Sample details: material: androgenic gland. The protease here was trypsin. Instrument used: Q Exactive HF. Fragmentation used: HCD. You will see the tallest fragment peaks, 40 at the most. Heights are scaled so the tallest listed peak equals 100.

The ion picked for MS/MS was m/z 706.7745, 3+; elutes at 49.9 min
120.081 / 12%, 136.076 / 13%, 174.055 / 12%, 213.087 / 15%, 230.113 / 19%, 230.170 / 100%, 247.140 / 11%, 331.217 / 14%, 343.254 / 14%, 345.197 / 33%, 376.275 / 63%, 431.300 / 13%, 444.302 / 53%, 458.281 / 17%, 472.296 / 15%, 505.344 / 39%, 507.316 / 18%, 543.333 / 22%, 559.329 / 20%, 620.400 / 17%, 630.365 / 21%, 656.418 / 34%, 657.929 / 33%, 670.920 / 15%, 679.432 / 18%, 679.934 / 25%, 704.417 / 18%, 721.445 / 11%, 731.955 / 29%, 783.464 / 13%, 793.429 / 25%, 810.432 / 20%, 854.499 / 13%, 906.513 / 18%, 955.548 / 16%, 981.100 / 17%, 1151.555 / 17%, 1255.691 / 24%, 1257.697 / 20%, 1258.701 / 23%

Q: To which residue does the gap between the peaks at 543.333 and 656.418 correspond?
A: A residue mass of 113.084, that of leucine or isoleucine (L/I), matches the observed gap of 113.085.

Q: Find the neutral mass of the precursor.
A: The m/z less the proton mass (1.00728), all multiplied by 3, is 2117.302 Da.

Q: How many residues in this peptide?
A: Length: 12 residues.

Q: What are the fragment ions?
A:
376.275  y(1) +K[+229.1629]
505.344  y(4)^2+ +K[+229.1629]YL
731.955  y(8)^2+
343.254  b(1) +[+229.1629]-I
472.296  b(2) +E
543.333  b(3) +A
656.418  b(4) +I
444.302  a(2)
136.076  imm. Y
230.170  intact tag

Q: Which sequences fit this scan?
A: [+229.1629]-IEAIPQIDK[+229.1629]YLK[+229.1629] - confident, 99%

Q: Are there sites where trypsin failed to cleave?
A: Missed cleavage count: 1; located after K9.

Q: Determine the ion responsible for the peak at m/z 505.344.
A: The ion at m/z 505.344 is y(4)^2+, corresponding to the last 4 residues (KYLK), charge 2+.

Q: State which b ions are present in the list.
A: b1, b2, b3 and b4.